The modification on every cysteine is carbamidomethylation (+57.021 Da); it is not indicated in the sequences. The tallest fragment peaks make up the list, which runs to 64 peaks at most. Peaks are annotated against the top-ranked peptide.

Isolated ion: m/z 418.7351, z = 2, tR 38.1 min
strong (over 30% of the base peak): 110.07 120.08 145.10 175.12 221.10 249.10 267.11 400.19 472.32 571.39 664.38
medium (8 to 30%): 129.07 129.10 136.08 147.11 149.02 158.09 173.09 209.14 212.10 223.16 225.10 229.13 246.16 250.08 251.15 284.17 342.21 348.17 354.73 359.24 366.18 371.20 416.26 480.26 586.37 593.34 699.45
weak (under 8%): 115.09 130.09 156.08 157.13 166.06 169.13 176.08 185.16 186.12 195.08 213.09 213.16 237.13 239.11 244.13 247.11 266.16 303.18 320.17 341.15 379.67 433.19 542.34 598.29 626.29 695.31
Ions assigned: y_1+ (175.12), a_2+ (145.10), y_6+ (664.38), y_4+ (480.26), b_2+ (173.09), y_2-NH3+ (229.13), y_5+ (593.34), y_2+ (246.16), y_1-NH3+ (158.09), immonium Y (136.08), b_3+ (244.13)
Shortlist:
1. TAALYAAR - 98%
Modified residues: none; Elemental formula: C37H61N11O11; Theoretical neutral mass: 835.4552 Da; Error: +0.5 ppm; Intensity explained: 23%; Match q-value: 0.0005; Protein's organism: Mycobacterium tuberculosis; Observed mass: 835.456 Da; Residues the ladder does not order: T1-A2, Y5-A6

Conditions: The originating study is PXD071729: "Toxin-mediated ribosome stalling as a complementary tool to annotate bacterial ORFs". In terms of species, the sample is from Mycobacterium tuberculosis H37Rv. Proteolytic enzyme: trypsin. Source instrument: Orbitrap Eclipse.